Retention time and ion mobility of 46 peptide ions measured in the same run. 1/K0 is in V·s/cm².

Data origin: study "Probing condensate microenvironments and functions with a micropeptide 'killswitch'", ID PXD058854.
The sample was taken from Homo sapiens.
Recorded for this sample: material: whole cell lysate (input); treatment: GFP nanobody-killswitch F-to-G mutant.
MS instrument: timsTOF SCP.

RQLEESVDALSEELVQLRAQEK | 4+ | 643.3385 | 46.1 min | 0.894
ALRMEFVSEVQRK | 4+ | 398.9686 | 29.1 min | 0.723
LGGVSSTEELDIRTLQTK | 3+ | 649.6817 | 35.4 min | 0.912
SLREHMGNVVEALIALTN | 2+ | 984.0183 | 58.1 min | 1.200
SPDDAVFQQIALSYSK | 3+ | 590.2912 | 46.0 min | 0.867
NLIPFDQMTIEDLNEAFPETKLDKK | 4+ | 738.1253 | 55.7 min | 0.911
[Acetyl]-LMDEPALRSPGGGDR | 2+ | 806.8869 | 30.8 min | 1.043
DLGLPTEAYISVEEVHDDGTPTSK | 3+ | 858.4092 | 44.5 min | 1.042
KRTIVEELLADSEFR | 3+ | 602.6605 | 47.3 min | 0.841
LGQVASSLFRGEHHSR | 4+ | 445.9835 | 22.5 min | 0.726
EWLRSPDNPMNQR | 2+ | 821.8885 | 28.2 min | 1.064
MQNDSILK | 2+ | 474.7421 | 20.0 min | 0.823
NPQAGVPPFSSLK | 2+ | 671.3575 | 35.0 min | 0.978
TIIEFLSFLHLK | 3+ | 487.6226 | 62.0 min | 0.814
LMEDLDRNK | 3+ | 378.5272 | 17.4 min | 0.698
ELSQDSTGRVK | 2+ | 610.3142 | 11.4 min | 0.935
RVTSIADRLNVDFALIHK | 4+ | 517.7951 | 41.5 min | 0.803
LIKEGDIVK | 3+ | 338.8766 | 19.8 min | 0.709
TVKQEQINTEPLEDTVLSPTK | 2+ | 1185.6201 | 36.7 min | 1.301
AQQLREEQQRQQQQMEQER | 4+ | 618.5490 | 13.5 min | 0.835
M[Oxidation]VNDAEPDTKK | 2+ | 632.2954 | 10.8 min | 0.923
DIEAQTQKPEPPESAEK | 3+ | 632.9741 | 17.2 min | 0.846
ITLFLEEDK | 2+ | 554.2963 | 40.4 min | 0.884
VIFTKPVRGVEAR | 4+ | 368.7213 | 21.6 min | 0.748
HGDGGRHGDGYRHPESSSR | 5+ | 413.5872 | 10.1 min | 0.743
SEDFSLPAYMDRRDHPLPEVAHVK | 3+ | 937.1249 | 36.6 min | 1.081
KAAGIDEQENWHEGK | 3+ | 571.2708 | 15.6 min | 0.837
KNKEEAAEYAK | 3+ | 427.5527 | 10.6 min | 0.772
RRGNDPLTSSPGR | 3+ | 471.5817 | 12.2 min | 0.746
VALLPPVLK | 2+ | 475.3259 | 44.4 min | 0.801
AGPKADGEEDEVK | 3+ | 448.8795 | 11.4 min | 0.729
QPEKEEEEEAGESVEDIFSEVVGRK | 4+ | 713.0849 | 50.0 min | 0.953
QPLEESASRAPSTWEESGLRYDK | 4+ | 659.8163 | 30.3 min | 0.935
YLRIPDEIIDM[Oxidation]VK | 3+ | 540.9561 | 43.3 min | 0.817
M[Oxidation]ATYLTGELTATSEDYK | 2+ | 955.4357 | 39.1 min | 1.143
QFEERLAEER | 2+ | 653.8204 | 18.9 min | 0.970
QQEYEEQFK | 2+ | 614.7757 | 17.9 min | 0.937
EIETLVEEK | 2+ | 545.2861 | 25.9 min | 0.891
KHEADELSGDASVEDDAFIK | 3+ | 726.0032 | 30.2 min | 0.894
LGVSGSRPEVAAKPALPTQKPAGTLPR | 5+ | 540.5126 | 27.9 min | 0.890
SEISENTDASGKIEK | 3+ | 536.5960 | 15.0 min | 0.835
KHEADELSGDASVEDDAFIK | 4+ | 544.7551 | 30.3 min | 0.864
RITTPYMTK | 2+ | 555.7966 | 18.9 min | 0.914
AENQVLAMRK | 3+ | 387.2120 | 17.2 min | 0.690
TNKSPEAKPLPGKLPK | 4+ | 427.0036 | 15.8 min | 0.797
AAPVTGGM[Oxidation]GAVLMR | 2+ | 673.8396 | 27.4 min | 0.971